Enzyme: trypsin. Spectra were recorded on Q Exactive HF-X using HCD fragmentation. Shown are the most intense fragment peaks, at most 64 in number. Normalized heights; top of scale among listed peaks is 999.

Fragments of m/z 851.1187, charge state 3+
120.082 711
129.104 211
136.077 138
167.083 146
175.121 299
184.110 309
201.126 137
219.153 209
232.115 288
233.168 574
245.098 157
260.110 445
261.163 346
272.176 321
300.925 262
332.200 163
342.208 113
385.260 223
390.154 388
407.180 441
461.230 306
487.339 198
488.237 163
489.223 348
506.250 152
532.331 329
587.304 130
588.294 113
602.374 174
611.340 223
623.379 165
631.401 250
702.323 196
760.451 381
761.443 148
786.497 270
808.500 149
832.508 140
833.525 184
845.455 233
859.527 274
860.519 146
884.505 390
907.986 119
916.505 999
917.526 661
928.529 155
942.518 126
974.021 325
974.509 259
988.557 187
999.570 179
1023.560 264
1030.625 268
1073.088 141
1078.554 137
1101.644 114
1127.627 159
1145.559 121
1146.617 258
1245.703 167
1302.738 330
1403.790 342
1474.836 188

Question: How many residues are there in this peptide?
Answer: A total of 24 residues.

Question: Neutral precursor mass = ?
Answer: From (m/z − 1.00728) × 3 we get 2550.334 Da.

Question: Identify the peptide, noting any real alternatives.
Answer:
  QMFVVDPM[Oxidation]LATGGSAIMAIDALKR (very high, 99%)

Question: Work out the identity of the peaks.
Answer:
y(1)	175.121
y(4)	487.339
y(5)	602.374
y(7)	786.497
y(8)	917.526
y(9)	1030.625
y(10)	1101.644
y(12)	1245.703
y(13)	1302.738
y(14)	1403.790
y(15)	1474.836
y(18)²⁺	916.505
y(19)²⁺	974.021
y(20)²⁺	1023.560
y(21)²⁺	1073.088
y(22)²⁺	1146.617
b(2)	260.110
b(3)	407.180
b(4)	506.250
y(18)-CH4SO²⁺	884.505
y(18)-NH3²⁺	907.986
b(3)-NH3	390.154
b(4)-H2O	488.237
b(4)-NH3	489.223
b(5)-H2O	587.304
b(5)-NH3	588.294
a(2)	232.115
parent-NH3³⁺	845.455
PM[Oxidation] internal	245.098
immonium F	120.082
Likely interfering peptide: LLDYAQAGDNIGALLR, charge 2, m/z 851.97; its peaks: b(3) 342.208, y(9) 928.529, y(10) 999.570, y(11) 1127.627